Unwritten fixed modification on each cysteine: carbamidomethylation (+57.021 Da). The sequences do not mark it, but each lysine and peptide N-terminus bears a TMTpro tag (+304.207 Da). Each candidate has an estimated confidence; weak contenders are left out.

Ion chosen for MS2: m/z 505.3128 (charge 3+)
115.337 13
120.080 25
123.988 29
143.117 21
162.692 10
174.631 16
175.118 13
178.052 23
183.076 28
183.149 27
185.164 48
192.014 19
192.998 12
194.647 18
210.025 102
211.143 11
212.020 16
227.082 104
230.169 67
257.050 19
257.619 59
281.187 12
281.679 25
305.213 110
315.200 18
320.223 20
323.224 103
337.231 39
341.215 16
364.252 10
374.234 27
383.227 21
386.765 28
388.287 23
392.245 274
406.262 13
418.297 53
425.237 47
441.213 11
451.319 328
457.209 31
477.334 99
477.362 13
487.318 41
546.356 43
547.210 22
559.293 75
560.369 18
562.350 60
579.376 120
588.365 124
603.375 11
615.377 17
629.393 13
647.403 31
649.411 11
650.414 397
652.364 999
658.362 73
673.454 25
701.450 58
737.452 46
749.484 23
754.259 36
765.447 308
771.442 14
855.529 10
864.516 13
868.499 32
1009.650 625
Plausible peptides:
#1 SIM(+15.99)LVAQK 0.99
Modifications: oxidation on M3; Molecular formula: C55[13C]14H122N12[15N]4O18S; Monoisotopic mass: 1512.9195 Da; Cleavages seen: 6 of 7
What each peak is: 652.364 b3, 650.414 y3, 451.319 y1, 765.447 b4, 392.245 b1, 588.365 b3-CH4SO, 579.376 y2, 305.213 cleaved tag, 477.334 a2, 562.350 y2-NH3, 701.450 b4-CH4SO, 737.452 a4, 487.318 b2-H2O, 281.679 y2-NH3++, 749.484 y4, 864.516 b5, 364.252 a1

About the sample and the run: The protein sample was treated with trypsin for digestion. Tandem mass spectra were obtained on Orbitrap Exploris 480. The peak lists were processed by MaxQuant, which moves fragments of known charge to their 1+ m/z.